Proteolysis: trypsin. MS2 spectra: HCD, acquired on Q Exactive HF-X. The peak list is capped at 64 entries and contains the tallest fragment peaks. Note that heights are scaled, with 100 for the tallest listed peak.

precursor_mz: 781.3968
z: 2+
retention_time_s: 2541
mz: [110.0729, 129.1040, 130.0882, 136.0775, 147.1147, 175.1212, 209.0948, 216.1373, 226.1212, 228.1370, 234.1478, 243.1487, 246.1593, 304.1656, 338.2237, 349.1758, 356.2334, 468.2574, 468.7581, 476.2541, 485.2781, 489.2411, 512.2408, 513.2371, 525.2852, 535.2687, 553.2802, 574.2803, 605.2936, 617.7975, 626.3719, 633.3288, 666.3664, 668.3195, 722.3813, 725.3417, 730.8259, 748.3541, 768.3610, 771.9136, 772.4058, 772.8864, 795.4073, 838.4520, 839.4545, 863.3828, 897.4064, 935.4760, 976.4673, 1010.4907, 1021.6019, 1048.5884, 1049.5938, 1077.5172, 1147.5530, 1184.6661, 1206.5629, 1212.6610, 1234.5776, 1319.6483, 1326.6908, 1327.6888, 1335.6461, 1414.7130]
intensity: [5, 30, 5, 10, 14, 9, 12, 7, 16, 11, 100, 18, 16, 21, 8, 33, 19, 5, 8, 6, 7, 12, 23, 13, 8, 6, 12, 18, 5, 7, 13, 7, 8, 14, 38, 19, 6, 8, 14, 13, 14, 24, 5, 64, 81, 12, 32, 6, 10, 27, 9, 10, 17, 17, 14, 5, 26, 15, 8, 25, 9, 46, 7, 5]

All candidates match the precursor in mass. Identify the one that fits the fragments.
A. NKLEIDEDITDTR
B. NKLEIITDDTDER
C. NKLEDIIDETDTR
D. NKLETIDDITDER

D fits best.

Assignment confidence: 99%
What each peak is:
175.1212 → y1
304.1656 → y2
633.3288 → y5
748.3541 → y6
863.3828 → y7
976.4673 → y8
1077.5172 → y9
1206.5629 → y10
1319.6483 → y11
243.1487 → b2
356.2334 → b3
485.2781 → b4
226.1212 → b2-NH3
338.2237 → b3-H2O
772.8864 → precursor-NH3(2+)